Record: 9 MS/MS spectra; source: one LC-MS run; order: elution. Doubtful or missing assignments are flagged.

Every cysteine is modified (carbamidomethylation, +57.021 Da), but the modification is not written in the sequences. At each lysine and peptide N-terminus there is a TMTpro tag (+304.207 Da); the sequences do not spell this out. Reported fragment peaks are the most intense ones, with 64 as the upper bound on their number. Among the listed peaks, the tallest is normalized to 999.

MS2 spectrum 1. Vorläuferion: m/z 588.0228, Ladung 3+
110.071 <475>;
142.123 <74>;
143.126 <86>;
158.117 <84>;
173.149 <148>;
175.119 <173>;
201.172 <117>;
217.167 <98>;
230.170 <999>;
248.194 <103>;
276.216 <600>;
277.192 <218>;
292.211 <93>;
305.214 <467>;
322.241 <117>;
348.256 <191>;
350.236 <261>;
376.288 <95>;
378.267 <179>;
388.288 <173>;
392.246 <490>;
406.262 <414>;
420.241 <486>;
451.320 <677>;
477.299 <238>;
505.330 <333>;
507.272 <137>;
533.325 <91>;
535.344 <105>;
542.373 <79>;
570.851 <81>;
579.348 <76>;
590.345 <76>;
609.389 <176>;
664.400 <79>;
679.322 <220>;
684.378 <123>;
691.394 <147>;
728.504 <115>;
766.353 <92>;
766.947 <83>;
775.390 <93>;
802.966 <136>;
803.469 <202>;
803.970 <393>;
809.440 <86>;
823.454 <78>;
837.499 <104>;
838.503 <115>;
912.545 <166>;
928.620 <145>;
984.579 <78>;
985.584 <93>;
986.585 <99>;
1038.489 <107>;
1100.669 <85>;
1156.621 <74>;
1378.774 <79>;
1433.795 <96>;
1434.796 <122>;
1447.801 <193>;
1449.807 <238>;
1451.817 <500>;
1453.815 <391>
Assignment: SDGDSIKK
Certainty: fairly confident
Interpreted peaks:
- y1, 451.320
- y4^2+, 542.373
- b1, 392.246
- b2, 507.272
- b4, 679.322
- b5, 766.353
- tag ion, 305.214

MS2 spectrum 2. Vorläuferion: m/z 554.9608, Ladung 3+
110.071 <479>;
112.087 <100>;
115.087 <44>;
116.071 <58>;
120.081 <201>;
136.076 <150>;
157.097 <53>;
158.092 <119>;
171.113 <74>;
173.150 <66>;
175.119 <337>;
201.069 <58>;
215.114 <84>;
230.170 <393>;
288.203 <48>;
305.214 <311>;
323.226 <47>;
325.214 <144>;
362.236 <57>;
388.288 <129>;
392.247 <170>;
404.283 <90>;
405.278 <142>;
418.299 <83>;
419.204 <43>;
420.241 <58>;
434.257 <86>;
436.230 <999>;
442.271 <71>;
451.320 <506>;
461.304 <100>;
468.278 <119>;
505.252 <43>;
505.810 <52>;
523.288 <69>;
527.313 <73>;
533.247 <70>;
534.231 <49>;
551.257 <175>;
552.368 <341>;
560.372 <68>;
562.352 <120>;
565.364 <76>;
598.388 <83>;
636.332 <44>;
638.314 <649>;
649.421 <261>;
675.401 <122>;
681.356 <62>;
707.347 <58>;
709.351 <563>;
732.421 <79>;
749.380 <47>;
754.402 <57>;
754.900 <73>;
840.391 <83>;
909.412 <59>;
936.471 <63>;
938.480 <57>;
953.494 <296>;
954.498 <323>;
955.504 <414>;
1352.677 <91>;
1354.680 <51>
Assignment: SMDAMSSPTK
Certainty: confident
Interpreted peaks:
- y1, 451.320
- y2, 552.368
- y3, 649.421
- y3^2+, 325.214
- b1, 392.247
- b2, 523.288
- b3, 638.314
- b4, 709.351
- b5, 840.391
- b6-H2O, 909.412
- a4, 681.356
- tag ion, 305.214

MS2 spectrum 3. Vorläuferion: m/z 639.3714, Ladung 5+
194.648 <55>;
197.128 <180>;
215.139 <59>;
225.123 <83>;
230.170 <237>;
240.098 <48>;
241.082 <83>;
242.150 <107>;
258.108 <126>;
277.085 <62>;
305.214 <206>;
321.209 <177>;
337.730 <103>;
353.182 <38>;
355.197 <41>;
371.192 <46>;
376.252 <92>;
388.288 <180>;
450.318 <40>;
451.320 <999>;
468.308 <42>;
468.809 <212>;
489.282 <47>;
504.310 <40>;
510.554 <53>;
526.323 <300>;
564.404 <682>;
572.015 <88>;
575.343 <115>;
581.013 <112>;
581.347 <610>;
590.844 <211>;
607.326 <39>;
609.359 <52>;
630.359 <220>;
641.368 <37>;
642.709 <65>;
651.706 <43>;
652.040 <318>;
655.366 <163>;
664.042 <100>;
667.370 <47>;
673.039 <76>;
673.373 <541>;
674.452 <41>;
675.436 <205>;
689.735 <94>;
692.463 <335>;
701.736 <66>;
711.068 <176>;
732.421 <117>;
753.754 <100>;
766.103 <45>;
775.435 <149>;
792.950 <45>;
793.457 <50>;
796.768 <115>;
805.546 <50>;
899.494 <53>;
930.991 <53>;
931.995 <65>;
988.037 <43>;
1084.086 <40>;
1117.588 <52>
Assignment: AQKDEEKM[+15.9949]EIQEIQLK
Certainty: confident
Interpreted peaks:
- y1, 451.320
- y2, 564.404
- y3, 692.463
- y4, 805.546
- b1, 376.252
- b2, 504.310
- b3^2+, 468.809
- b4^2+, 526.323
- b5^2+, 590.844
- b6^2+, 655.366
- b7^3+, 581.347
- b8^3+, 630.359
- b9^3+, 673.373
- b10^3+, 711.068
- b11^3+, 753.754
- b12^3+, 796.768
- y3-H2O, 674.452
- y3-NH3, 675.436
- int(QE-H2O), 240.098
- int(IQ), 242.150
- int(QE), 258.108
- int(M[+15.9949]E), 277.085
- int(EIQ-H2O), 353.182
- int(EIQ), 371.192
- tag ion, 305.214

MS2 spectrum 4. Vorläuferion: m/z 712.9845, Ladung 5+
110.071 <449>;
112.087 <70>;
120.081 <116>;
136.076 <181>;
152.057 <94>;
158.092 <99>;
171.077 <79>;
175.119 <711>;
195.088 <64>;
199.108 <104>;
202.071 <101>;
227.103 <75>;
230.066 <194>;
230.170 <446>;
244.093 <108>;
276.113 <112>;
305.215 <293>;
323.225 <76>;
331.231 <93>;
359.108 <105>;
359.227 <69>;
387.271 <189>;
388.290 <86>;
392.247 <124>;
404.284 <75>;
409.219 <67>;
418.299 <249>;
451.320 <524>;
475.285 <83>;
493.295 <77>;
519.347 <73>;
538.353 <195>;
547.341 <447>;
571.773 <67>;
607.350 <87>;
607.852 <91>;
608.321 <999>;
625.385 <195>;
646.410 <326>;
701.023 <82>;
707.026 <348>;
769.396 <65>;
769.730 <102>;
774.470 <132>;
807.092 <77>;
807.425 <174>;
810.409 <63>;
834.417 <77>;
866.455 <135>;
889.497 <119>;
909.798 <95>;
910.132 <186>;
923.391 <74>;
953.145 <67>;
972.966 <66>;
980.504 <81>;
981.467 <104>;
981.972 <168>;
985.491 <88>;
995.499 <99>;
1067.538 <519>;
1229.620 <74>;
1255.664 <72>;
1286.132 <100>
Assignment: IEVQDTSGGTTALRPSASTQALSSSVSSSK
Certainty: fairly confident
Interpreted peaks:
- y1, 451.320
- y2, 538.353
- y3, 625.385
- b1, 418.299
- b2, 547.341
- b3, 646.410
- b4, 774.470
- b5, 889.497
- a2, 519.347
- imm R-NH3, 112.087
- tag ion, 305.215

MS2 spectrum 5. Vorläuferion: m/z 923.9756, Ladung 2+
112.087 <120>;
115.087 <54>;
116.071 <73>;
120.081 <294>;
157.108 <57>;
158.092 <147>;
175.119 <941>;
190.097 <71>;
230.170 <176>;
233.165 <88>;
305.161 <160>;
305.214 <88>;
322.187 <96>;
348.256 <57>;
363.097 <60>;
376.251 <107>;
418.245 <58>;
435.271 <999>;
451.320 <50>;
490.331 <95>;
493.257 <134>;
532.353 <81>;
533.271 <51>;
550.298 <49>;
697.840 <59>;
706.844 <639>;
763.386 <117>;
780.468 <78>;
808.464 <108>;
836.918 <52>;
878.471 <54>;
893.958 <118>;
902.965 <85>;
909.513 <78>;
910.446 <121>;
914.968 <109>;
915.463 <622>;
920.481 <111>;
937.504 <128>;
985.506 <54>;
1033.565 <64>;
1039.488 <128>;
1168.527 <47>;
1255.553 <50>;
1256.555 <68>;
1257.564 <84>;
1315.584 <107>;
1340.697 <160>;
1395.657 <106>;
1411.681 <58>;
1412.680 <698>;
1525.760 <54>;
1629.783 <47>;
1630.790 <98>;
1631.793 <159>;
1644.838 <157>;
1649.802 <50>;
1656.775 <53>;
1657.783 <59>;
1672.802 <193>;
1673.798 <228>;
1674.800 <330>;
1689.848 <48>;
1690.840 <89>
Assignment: ARFEELCSDLFR
Certainty: confident
Interpreted peaks:
- y1, 175.119
- y2, 322.187
- y3, 435.271
- y4, 550.298
- y7, 910.446
- y8, 1039.488
- y9, 1168.527
- b1, 376.251
- b2, 532.353
- b4, 808.464
- b5, 937.504
- b9, 1412.680
- b9^2+, 706.844
- b10, 1525.760
- b10^2+, 763.386
- b11^2+, 836.918
- y1-H2O, 157.108
- y1-NH3, 158.092
- y2-NH3, 305.161
- y3-NH3, 418.245
- y4-NH3, 533.271
- b5-NH3, 920.481
- b6-NH3, 1033.565
- b9-NH3, 1395.657
- b9-H2O^2+, 697.840
- a1, 348.256
- a4, 780.468
- a5, 909.513
- parent-H2O^2+, 914.968
- parent-NH3^2+, 915.463
- int(CSD), 363.097
- imm R-NH3, 112.087
- imm F, 120.081
- tag ion, 305.214

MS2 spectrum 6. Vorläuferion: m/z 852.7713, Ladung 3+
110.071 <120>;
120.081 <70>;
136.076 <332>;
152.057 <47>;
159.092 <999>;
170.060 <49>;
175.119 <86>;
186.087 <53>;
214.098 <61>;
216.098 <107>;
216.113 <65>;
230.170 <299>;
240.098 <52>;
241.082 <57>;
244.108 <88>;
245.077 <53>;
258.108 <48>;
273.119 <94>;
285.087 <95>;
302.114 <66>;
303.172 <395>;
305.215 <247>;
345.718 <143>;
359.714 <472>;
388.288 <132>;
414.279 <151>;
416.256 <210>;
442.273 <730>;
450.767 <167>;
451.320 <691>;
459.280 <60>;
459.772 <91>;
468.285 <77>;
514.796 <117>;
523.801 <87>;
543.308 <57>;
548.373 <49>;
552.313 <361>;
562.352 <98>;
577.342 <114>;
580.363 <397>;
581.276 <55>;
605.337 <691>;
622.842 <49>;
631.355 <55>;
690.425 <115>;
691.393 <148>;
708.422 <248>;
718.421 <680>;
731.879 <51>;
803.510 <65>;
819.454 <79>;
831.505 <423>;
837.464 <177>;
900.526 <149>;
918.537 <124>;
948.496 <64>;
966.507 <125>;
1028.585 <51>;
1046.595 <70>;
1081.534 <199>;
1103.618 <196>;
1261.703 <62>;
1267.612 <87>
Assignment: HYLLSQGWWDEEQEK
Certainty: confident
Interpreted peaks:
- y1, 451.320
- y2, 580.363
- y3, 708.422
- y4, 837.464
- y5, 966.507
- y6, 1081.534
- y7, 1267.612
- b1, 442.273
- b2, 605.337
- b2^2+, 303.172
- b3, 718.421
- b3^2+, 359.714
- b4, 831.505
- b4^2+, 416.256
- b5, 918.537
- b5^2+, 459.772
- b6, 1046.595
- b6^2+, 523.801
- b7, 1103.618
- b7^2+, 552.313
- y2-H2O, 562.352
- y3-NH3, 691.393
- y4-H2O, 819.454
- y5-H2O, 948.496
- b5-H2O, 900.526
- b5-H2O^2+, 450.767
- b6-H2O, 1028.585
- b6-H2O^2+, 514.796
- b7-H2O^2+, 543.308
- a1, 414.279
- a2, 577.342
- a3, 690.425
- a4, 803.510
- int(QG), 186.087
- int(SQ), 216.098
- int(GW-CO), 216.113
- int(EQ-H2O), 240.098
- int(GW), 244.108
- int(DE), 245.077
- int(EQ), 258.108
- int(SQG), 273.119
- int(WD), 302.114
- imm H, 110.071
- imm Y, 136.076
- imm W, 159.092
- tag ion, 305.215

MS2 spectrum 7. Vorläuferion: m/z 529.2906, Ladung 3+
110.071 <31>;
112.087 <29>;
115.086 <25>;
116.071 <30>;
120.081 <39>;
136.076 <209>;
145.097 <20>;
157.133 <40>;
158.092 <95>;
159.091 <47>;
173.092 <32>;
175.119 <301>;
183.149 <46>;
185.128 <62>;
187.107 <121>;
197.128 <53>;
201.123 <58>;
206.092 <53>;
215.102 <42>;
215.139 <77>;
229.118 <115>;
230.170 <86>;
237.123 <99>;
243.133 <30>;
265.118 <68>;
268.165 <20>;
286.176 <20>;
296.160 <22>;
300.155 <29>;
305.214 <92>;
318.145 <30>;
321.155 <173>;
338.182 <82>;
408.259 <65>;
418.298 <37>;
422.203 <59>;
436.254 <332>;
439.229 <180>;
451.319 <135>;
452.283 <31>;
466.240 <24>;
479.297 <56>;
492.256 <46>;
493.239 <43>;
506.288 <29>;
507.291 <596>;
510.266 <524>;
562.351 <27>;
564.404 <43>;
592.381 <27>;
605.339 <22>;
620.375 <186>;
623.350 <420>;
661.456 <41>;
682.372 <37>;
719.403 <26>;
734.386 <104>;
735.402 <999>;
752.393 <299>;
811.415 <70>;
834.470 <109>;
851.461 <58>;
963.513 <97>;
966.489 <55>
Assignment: MALDVEIATYR
Certainty: confident
Interpreted peaks:
- y1, 175.119
- y2, 338.182
- y3, 439.229
- y4, 510.266
- y5, 623.350
- y6, 752.393
- y7, 851.461
- y8, 966.489
- b1, 436.254
- b2, 507.291
- b3, 620.375
- b4, 735.402
- b5, 834.470
- b6, 963.513
- y1-NH3, 158.092
- y2-NH3, 321.155
- y3-NH3, 422.203
- y4-H2O, 492.256
- y4-NH3, 493.239
- y5-H2O, 605.339
- y6-H2O, 734.386
- a1, 408.259
- a2, 479.297
- a3, 592.381
- int(AT-CO), 145.097
- int(AL-CO), 157.133
- int(AT), 173.092
- int(AL), 185.128
- int(DV-CO), 187.107
- int(LD-CO), 201.123
- int(DV), 215.102
- int(EI-CO), 215.139
- int(LD), 229.118
- int(TY-CO), 237.123
- int(EI), 243.133
- int(TY), 265.118
- int(IAT-H2O), 268.165
- int(IAT), 286.176
- int(ALD), 300.155
- imm R-NH3, 112.087
- imm Y, 136.076
- tag ion, 305.214

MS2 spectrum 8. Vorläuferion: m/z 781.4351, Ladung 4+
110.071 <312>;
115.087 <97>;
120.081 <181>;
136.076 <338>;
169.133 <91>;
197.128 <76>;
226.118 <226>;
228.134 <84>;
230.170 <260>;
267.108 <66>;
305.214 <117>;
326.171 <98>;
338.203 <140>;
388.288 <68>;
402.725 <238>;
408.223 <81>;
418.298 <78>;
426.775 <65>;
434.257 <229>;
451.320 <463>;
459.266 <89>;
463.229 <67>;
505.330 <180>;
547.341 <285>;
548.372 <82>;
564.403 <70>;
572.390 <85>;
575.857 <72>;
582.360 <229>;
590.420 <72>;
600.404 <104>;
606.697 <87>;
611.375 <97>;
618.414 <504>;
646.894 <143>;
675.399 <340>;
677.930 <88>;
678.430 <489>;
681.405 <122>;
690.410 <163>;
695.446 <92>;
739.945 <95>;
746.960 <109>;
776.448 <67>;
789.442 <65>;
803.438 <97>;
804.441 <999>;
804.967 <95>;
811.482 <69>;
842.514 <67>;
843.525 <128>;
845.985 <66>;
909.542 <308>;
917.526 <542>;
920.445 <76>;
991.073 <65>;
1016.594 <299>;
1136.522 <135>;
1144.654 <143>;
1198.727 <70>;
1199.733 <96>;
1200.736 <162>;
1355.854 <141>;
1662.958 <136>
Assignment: ELQELQTIKHHVLQQQQEER
Certainty: tentative
Interpreted peaks:
- b1, 434.257
- b2, 547.341
- b3, 675.399
- b4, 804.441
- b5, 917.526
- a4, 776.448
- imm H, 110.071
- tag ion, 305.214

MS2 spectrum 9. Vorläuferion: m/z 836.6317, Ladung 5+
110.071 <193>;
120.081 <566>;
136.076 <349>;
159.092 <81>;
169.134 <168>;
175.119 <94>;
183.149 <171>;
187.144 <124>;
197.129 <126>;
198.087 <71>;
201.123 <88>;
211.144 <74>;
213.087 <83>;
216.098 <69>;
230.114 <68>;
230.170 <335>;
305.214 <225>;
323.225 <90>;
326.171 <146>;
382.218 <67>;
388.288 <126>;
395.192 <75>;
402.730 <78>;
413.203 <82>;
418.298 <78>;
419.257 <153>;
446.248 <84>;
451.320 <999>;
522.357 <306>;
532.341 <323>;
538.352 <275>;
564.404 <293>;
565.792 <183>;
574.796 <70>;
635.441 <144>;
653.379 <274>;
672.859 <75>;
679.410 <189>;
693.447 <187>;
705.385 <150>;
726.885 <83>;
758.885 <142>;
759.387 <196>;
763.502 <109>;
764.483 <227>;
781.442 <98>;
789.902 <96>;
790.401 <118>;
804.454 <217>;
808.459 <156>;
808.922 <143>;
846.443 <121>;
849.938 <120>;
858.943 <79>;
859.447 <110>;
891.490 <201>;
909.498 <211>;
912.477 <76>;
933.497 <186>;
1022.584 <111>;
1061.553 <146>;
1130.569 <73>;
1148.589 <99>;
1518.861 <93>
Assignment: M[+15.9949]MVDKDGDVTVTNDGATILSMMDVDHQIAK
Certainty: tentative
Next best: MM[+15.9949]VDKDGDVTVTNDGATILSMMDVDHQIAK [tentative]
The doubt is over which residue is modified.
Interpreted peaks (best match):
- y1, 451.320
- y2, 522.357
- y3, 635.441
- y4, 763.502
- y11^2+, 789.902
- y12^2+, 846.443
- b6^2+, 672.859
- b8^2+, 758.885
- b10^2+, 858.943
- b10-H2O^2+, 849.938
- int(GAT), 230.114
- imm H, 110.071
- tag ion, 305.214
- b8^2+ iso1, 759.387
- y11^2+ iso1, 790.401
- b10^2+ iso1, 859.447

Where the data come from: The sample was taken from Homo sapiens. Proteins were cut into peptides with trypsin. The spectra come from Orbitrap Exploris 480, and fragmentation was by HCD.